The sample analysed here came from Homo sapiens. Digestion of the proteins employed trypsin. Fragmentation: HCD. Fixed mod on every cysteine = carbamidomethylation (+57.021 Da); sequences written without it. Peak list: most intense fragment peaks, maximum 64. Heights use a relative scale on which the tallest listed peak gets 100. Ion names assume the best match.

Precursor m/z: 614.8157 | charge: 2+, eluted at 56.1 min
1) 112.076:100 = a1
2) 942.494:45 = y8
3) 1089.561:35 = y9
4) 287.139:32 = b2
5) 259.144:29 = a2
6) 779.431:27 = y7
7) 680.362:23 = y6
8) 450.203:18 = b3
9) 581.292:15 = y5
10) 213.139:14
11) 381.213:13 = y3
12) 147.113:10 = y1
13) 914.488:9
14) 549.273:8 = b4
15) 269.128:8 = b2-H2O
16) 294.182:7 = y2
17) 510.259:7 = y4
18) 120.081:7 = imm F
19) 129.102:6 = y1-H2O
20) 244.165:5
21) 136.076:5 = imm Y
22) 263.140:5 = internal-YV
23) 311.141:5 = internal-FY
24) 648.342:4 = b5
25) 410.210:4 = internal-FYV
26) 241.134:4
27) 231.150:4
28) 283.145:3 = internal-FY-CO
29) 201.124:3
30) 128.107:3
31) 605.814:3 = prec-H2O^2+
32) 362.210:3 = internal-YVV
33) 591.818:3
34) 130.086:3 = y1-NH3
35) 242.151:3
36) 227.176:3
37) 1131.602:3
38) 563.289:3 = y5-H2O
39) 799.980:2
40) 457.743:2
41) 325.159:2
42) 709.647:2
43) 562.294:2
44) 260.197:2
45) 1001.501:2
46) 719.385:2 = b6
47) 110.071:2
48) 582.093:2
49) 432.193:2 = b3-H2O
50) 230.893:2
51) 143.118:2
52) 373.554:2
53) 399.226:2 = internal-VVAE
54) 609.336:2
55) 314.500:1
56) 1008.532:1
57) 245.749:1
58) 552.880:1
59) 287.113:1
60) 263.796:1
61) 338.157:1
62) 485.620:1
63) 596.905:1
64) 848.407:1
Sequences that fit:
1. [Acetyl]-PFYVVAESFK 0.99
PTMs: acetylation on the N-terminus
Elemental formula: C61H85N11O16
Matched intensity: 82%
From protein: Translation initiation factor eIF2B subunit alpha (EIF2B1, Q14232)
Neutral mass: 1227.617 Da
Order not fixed by the main ion series: none